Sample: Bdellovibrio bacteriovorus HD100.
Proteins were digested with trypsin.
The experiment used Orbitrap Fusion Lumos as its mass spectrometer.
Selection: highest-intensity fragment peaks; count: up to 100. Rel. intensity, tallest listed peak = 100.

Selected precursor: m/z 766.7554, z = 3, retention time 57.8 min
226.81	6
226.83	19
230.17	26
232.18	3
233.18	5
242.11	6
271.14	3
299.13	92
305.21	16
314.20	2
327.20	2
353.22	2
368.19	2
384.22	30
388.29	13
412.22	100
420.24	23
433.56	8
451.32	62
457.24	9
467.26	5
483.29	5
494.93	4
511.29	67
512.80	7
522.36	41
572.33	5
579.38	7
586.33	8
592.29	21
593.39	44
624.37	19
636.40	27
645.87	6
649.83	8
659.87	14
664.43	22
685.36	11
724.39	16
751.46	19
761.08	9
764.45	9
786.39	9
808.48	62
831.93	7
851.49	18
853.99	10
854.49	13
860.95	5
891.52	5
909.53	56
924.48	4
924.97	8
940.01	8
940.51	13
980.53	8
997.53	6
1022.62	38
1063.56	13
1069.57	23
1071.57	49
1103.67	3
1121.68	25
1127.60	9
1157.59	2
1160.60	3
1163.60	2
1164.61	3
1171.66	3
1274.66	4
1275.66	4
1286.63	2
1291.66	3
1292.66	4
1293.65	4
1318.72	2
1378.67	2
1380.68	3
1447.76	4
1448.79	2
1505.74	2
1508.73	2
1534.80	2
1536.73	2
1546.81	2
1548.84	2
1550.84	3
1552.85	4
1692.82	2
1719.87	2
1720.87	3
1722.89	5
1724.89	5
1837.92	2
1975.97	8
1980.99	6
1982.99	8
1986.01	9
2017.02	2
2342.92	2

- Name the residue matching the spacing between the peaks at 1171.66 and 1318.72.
  Between the peaks lies a gap of 147.06, matching phenylalanine (F), for which the residue mass is 147.07.

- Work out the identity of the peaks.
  {"y1+": 451.32, "y2+": 579.38, "y3+": 636.40, "y4+": 764.45, "y5+": 851.49, "y6+": 980.53, "y7+": 1127.60, "y8+": 1274.66, "y9++": 853.99, "y11++": 940.01, "b1+": 420.24, "b3+": 592.29, "b4++": 512.80, "b5+": 1171.66, "b5++": 586.33, "b6+": 1318.72, "b6++": 659.87, "b7+": 1447.76, "b7++": 724.39, "b8+": 1534.80, "b9++": 831.93, "b10+": 1719.87, "b11++": 924.48, "precursor-NH3+++": 761.08, "cleaved tag": 305.21, "y9++ isotope": 854.49, "b11++ isotope": 924.97, "y11++ isotope": 940.51, "y8+ isotope": 1275.66, "b10+ isotope": 1720.87}

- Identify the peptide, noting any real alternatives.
  1) [TMTpro]-DGDK[TMTpro]FFESQGQK[TMTpro]: firm

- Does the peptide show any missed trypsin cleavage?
  Yes: after K4 (1 in all).

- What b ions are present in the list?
  b1, b3, b4, b5, b6, b7, b8, b9, b10 and b11.

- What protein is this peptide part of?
  Scaffold protein for iron-sulfur cluster assembly (sufA, Q6MNP9), residues 80 to 91.